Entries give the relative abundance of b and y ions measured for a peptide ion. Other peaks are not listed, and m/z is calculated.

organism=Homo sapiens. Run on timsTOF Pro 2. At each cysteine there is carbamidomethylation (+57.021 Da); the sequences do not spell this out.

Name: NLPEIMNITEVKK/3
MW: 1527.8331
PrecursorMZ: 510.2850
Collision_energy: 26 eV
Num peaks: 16
359.229 34 y6(2+)
374.276 10 y3
454.230 22 b4
503.319 5 y4
538.313 22 y9(2+)
567.314 25 b5
602.834 43 y10(2+)
604.366 37 y5
651.360 100 y11(2+)
698.354 12 b6
717.451 5 y6
812.397 18 b7
831.493 8 y7
962.534 23 y8
1075.618 17 y9
1204.661 19 y10

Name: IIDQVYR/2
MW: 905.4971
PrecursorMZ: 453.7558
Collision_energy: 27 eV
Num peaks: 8
227.175 7 b2
338.182 12 y2
342.202 1 b3
437.251 7 y3
565.309 22 y4
680.336 100 y5
732.393 6 b6
793.420 21 y6

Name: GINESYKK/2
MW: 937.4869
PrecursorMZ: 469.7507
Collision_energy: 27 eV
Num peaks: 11
275.208 4 y2
285.156 4 b3
414.198 1 b4
438.271 5 y3
501.230 7 b5
525.303 27 y4
654.346 30 y5
664.294 5 b6
768.389 100 y6
792.389 3 b7
881.473 1 y7

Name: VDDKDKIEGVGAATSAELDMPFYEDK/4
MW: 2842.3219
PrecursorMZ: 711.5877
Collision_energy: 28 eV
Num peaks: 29
262.140 19 y2
391.182 23 y3
399.687 34 y6(2+)
465.207 26 y7(2+)
550.285 31 b10(2+)
554.246 25 y4
573.251 30 b5
579.263 31 y9(2+)
643.784 19 y10(2+)
649.833 31 b13(2+)
700.357 27 b14(2+)
701.314 37 y5
701.346 9 b6
743.873 47 b15(2+)
773.343 19 y13(2+)
779.391 28 b16(2+)
798.367 100 y6
843.913 43 b17(2+)
900.455 33 b18(2+)
929.407 18 y7
943.473 4 b8
957.968 40 b19(2+)
1000.495 15 b9
1023.488 17 b20(2+)
1044.434 24 y8
1157.518 30 y9
1227.081 29 b23(2+)
1286.561 20 y10
1444.630 12 y12

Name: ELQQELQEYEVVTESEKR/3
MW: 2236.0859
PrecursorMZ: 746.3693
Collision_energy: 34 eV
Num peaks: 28
243.134 32 b2
303.214 17 y2
371.193 33 b3
424.727 14 y7(2+)
474.261 36 y8(2+)
499.251 19 b4
519.289 22 y4
538.783 20 y9(2+)
620.314 25 y10(2+)
628.294 27 b5
648.331 7 y5
684.836 38 y11(2+)
741.378 18 b6
748.865 90 y12(2+)
749.379 12 y6
805.407 73 y13(2+)
848.447 48 y7
869.436 19 b7
869.928 89 y14(2+)
933.958 100 y15(2+)
947.516 19 y8
997.987 68 y16(2+)
998.479 60 b8
1054.529 27 y17(2+)
1076.558 17 y9
1161.542 17 b9
1239.622 13 y10
1368.664 9 y11

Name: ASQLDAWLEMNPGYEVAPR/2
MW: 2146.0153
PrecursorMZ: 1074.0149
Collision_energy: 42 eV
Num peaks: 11
343.209 86 y3
515.246 54 b5
586.283 78 b6
772.362 100 b7
885.446 75 b8
888.457 42 y8
1014.489 13 b9
1133.541 63 y10
1145.530 70 b10
1262.583 58 y11
1561.747 78 y13

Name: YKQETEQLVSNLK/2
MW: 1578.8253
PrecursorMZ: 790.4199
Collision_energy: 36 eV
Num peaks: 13
292.166 72 b2
374.240 98 y3
420.224 60 b3
461.272 100 y4
560.340 48 y5
779.357 25 b6
801.483 72 y7
907.416 60 b7
1020.500 53 b8
1031.573 47 y9
1119.568 22 b9
1160.616 24 y10
1288.674 38 y11